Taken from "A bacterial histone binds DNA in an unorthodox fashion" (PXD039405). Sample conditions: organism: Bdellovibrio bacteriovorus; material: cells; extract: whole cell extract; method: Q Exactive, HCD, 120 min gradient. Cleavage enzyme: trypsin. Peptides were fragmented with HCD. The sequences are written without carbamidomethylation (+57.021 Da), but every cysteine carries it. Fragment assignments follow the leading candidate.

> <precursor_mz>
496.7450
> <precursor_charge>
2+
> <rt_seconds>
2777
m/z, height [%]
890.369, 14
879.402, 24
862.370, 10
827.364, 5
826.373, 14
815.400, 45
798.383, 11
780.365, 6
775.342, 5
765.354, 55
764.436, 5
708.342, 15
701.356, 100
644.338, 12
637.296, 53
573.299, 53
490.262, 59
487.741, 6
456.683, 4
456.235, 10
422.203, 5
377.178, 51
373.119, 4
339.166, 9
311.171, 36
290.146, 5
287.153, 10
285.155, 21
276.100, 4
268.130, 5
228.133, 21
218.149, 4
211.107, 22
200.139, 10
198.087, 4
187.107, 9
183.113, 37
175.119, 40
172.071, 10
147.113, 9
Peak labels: 175.119 y1 +R, 290.146 y2 +D, 377.178 y3 +S, 490.262 y4 +I, 637.296 y5 +M[Oxidation], 708.342 y6 +A, 765.354 y7 +G, 879.402 y8 +N, 228.133 b2 +LN, 285.155 b3 +G, 573.299 y5-CH4SO, 644.338 y6-CH4SO, 701.356 y7-CH4SO, 815.400 y8-CH4SO, 862.370 y8-NH3, 211.107 b2-NH3, 268.130 b3-NH3, 339.166 b4-NH3, 200.139 a2, 487.741 prec-H2O^2, 172.071 internal NG, 276.100 internal GAM[Oxidation]
Top hit: LNGAM[Oxidation]ISDR
Probability: 0.99
Chemical formula: C39H69N13O15S | Error: -0.2 ppm | Source protein: Large ribosomal subunit assembly factor BipA (typA, Q6MRF0) | Species: Bdellovibrio bacteriovorus | Measured neutral mass: 991.475 Da | Stretches of unproven order: none